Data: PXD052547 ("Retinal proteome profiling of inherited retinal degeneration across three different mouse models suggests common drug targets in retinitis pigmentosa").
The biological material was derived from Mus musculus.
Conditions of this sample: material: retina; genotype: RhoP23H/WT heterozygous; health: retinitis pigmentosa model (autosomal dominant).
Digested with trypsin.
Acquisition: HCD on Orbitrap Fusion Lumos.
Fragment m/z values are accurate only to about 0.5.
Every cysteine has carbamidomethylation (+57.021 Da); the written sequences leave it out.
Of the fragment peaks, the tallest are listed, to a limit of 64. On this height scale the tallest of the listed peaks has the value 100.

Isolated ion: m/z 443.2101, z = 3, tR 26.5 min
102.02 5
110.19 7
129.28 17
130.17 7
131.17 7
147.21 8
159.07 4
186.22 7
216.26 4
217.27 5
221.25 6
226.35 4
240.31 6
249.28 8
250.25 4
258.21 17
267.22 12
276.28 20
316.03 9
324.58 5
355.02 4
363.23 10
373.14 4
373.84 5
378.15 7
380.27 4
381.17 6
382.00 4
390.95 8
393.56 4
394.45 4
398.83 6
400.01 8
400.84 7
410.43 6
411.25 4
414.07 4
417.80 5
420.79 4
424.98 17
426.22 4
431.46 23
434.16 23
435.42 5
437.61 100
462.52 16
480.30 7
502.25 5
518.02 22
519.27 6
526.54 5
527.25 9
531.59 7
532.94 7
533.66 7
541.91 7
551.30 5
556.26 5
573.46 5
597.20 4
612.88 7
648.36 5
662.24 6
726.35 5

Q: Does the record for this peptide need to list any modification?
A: No, there is none to report.

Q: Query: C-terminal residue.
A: That is lysine (K).

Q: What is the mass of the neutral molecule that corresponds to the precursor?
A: Take the m/z, subtract 1.00728, multiply what remains by 3, and you get 1326.608 Da.

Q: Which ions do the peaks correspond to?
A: 147.21 y1, 276.28 y2, 519.27 y4, 648.36 y5, 424.98 y7^2+, 267.22 b2, 381.17 b3, 480.30 b4, 551.30 b5, 129.28 y1-H2O, 258.21 y2-H2O, 249.28 b2-H2O, 363.23 b3-H2O, 518.02 b9-H2O^2+, 437.61 precursor-H2O^3+, 110.19 immonium H

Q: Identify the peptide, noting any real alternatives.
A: EHNVAEEKDEK (confident)

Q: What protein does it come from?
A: Syntaxin-binding protein 5 (Stxbp5, Q8K400), residues 881 to 891.